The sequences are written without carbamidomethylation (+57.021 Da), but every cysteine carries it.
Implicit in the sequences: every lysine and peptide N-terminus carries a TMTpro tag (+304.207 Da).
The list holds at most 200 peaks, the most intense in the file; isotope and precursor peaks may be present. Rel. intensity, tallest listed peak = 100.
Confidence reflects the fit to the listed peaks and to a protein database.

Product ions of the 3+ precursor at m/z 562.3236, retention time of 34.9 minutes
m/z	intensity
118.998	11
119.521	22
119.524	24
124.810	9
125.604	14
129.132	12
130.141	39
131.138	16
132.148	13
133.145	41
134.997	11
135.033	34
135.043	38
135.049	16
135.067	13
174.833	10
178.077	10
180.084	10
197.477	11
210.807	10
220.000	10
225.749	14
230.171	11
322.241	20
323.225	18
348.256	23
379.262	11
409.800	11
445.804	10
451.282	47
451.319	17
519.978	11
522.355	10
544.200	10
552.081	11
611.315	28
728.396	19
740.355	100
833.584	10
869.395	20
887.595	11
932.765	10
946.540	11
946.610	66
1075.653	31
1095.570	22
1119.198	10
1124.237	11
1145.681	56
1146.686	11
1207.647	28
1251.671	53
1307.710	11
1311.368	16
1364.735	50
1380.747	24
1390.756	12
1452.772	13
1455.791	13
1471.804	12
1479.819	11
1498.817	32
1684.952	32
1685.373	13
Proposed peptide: ECEEIIRK
Probability correct: 95%
Competing matches: none close
Mods: only the fixed ones
Theoretical neutral mass: 1683.9475 Da
Precursor mass error: +0.9 ppm
Explained intensity: 41%
Cleavages seen: 6 of 7
From protein: Fibrinogen beta chain (FGB, P02675)
Taxon: Homo sapiens
Order not fixed by the main ion series: none
Annotated peaks:
129.13: reporter
130.14: reporter
131.14: reporter
132.15: reporter
133.15: reporter
451.28: c1
451.32: y1
611.32: c2
740.36: c3
833.58: y4
869.40: c4
946.61: z5
1075.65: z6
1095.57: c6
1251.67: c7
1684.95: parent

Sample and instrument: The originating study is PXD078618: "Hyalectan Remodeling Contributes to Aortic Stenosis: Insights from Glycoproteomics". The specimen is from Homo sapiens. Sample details: material: aortic valve leaflet; extract: guanidine HCl extract, glycopeptide enriched (HILIC-Z); multiplexed groups: control valve, noncalcified and calcified regions of diseased valve, pooled reference. Protease: trypsin. Recorded with EThcD fragmentation (instrument: Orbitrap Ascend).